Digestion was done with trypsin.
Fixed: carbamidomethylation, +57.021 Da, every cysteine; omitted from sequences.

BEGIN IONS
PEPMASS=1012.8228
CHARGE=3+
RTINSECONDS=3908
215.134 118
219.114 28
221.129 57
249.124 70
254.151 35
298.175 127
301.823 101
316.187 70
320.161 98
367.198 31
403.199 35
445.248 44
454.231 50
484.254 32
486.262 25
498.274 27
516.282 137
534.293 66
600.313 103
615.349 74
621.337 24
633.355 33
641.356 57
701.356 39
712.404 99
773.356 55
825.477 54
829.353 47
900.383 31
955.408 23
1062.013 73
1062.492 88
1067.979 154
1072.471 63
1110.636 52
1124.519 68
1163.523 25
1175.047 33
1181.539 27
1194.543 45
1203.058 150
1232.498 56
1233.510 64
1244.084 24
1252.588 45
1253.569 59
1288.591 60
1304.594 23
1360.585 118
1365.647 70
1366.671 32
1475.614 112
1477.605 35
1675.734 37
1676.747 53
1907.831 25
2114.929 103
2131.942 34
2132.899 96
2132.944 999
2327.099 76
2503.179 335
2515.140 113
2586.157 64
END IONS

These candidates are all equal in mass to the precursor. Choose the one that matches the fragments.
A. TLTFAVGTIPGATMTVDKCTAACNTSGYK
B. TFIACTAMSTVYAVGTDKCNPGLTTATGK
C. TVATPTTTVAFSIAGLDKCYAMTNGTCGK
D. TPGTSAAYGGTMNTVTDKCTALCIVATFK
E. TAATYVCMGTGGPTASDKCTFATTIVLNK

The peptide is TLTFAVGTIPGATMTVDKCTAACNTSGYK (A). In terms of matched b and y ions, the counts are 15 for A, 1 for B, 1 for C, 0 for D and 1 for E.

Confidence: 0.99
Explained peaks:
y20 2132.94
y24 2503.18
b5-H2O 516.28
b3-H2O 298.18
y12 1360.59
y13 1475.61
y20-H2O 2114.93
internal-TFA 320.16
b6-H2O 615.35
b3 316.19
internal-TF 249.12
b5 534.29
y11 isotope 1233.51
y10 1072.47
internal-TF-CO 221.13
y11 1232.50
y15 isotope 1676.75
y4 454.23
y7 829.35
b4-H2O 445.25
y15 1675.73
b6 633.36
y3 367.20
y8 900.38
internal-FA 219.11
y17 1907.83